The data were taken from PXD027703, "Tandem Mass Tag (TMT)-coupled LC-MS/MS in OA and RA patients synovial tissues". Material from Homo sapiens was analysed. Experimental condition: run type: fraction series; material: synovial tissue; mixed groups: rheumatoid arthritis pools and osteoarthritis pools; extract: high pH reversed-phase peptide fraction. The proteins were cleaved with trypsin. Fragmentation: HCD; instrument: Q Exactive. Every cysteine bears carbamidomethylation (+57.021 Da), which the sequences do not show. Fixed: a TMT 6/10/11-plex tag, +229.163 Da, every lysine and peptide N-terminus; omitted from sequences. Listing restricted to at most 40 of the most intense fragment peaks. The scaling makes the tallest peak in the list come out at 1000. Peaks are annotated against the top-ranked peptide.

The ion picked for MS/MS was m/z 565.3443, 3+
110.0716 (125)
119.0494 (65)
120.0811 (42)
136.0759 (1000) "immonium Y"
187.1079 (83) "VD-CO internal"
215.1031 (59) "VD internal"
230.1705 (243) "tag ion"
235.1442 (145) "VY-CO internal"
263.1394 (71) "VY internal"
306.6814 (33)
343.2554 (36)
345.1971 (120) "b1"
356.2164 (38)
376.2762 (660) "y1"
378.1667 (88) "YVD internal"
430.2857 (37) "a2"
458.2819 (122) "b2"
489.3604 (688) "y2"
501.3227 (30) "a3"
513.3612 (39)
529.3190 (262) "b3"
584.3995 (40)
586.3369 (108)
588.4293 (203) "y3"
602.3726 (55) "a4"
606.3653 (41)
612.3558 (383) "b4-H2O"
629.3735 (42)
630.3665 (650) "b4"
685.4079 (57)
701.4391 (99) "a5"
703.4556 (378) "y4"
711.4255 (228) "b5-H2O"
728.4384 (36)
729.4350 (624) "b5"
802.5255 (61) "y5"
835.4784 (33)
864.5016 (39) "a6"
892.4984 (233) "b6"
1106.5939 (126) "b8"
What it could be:
#1 DLATVYVDVLK (0.99)
Chemical formula: C73[13C]8H134N14[15N]2O22
Monoisotopic mass: 1693.0068 Da
Precursor mass error: +2.5 ppm
Explained intensity: 90%
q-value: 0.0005
Organism: Homo sapiens
Stretches of unproven order: none